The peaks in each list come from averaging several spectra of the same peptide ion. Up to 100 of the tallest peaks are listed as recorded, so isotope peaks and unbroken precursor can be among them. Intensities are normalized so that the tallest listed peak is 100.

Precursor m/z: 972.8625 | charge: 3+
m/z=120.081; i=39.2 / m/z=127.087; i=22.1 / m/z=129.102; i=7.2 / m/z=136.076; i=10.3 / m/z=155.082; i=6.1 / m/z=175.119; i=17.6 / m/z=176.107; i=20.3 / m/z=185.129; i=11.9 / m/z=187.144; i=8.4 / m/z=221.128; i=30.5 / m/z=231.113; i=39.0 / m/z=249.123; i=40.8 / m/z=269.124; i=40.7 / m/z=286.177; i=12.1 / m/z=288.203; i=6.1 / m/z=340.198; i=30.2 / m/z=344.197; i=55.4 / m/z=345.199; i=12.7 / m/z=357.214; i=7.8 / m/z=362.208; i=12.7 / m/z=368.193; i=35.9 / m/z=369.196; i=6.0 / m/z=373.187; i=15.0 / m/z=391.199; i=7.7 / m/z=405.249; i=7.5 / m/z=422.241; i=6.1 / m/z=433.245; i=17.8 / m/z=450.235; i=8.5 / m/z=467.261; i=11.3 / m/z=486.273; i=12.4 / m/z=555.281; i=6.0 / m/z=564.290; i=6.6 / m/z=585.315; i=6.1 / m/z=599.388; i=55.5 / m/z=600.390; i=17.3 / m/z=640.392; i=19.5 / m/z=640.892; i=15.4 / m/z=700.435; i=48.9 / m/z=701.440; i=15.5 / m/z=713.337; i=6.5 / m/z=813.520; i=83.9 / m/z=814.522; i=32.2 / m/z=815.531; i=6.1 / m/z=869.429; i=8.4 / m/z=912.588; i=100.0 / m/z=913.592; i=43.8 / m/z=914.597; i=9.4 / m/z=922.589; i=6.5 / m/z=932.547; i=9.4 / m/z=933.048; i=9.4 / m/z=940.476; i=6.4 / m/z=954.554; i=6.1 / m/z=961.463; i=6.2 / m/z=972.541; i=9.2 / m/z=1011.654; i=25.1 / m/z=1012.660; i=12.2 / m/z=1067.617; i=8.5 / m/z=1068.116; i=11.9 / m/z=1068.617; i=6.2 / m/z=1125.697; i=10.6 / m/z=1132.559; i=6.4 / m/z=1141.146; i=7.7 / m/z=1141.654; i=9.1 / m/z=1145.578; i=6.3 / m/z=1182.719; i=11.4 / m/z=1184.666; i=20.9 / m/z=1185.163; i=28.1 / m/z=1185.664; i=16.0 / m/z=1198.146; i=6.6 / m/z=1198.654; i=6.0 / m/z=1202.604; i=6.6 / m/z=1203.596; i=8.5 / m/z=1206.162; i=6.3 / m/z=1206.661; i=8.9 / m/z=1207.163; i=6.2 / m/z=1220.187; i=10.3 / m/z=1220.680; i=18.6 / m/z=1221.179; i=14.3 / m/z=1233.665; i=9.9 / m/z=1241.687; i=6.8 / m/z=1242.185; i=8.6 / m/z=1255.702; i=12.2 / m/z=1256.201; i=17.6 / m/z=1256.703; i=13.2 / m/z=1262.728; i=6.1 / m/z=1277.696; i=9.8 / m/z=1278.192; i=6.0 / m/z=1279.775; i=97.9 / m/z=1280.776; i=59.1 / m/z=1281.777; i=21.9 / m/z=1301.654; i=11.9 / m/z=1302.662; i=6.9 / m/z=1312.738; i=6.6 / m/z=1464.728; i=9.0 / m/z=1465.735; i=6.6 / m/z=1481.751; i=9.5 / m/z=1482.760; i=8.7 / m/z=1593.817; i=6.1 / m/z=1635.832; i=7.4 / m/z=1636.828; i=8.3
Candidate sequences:
1. FTIAASF(no2)GNVHGVYKPGNVVLTPTILR (confident)
PTMs: nitration on F7 | Chemical formula: C134H210N36O37 | Explained intensity: 70% | Protein: Fructose-bisphosphate aldolase class 2 (fbaA, P0AB71) | Location: 217-243 | Order not shown by the fragments: F1-T2, A5-F7, G8-V10, H11-K15, P23-I25
Assignments: 120.081 imm. F, 127.087 int PG-CO, 136.076 imm. Y, 155.082 int PG, 175.119 y1, 185.129 int IA, 221.128 a2, 231.113 b2-H2O, 249.123 b2, 269.124 int PGN, 286.177 int TIA, 288.203 y2, 344.197 b3-H2O, 345.199 b3-H2O iso1, 357.214 int TIAA, 362.208 b3, 368.193 int PGNV, 369.196 int PGNV iso1, 405.249 a4, 433.245 b4, 467.261 int PGNVV, 486.273 b5-H2O, 599.388 y5, 600.390 y5 iso1, 640.392 y12++, 640.892 y12++ iso1, 700.435 y6, 701.440 y6 iso1, 813.520 y7, 814.522 y7 iso1, 815.531 y7 iso2, 912.588 y8, 913.592 y8 iso1, 914.597 y8 iso2, 932.547 y17++, 933.048 y17++ iso1, 1011.654 y9, 1012.660 y9 iso1, 1067.617 y20++, 1068.116 y20++ iso1, 1068.617 y20++ iso2, 1125.697 y10, 1182.719 y11, 1233.665 y23-H2O++, 1279.775 y12, 1280.776 y12 iso1, 1281.777 y12 iso2

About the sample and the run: organism=Escherichia coli. The technique used to fragment the peptides was HCD.